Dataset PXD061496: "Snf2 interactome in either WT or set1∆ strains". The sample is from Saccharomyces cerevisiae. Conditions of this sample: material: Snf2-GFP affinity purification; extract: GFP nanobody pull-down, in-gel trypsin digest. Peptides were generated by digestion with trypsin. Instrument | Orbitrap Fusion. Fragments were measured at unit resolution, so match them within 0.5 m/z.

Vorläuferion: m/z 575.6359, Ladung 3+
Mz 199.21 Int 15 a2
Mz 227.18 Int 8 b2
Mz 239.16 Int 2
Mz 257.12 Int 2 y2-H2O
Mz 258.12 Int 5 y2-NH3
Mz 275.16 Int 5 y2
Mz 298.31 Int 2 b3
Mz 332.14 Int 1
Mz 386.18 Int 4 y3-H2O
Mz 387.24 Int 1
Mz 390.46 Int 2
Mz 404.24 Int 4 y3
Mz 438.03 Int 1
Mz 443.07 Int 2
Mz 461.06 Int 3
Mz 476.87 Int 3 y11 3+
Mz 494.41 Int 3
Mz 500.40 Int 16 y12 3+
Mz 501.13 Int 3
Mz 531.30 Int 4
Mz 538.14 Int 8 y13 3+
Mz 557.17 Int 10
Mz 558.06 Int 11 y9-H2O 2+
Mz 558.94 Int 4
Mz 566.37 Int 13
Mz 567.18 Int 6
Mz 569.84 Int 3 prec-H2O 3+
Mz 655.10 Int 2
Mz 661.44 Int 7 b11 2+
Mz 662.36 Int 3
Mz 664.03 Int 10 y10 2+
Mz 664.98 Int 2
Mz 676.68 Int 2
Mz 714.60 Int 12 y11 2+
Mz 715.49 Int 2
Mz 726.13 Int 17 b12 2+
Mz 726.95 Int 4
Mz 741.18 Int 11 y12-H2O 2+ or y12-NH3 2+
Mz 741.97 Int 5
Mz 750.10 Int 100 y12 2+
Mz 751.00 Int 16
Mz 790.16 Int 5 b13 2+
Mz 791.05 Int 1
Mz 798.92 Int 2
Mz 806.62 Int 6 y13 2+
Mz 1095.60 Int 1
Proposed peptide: LIATH[Carbamidomethyl]TNLERDEQK
Chance of being right: 0.55
Alternatives: LIATHTNLERD[Carbamidomethyl]EQK 0.10; LIATHTNLE[Carbamidomethyl]RDEQK 0.10
The site of the modification is ambiguous.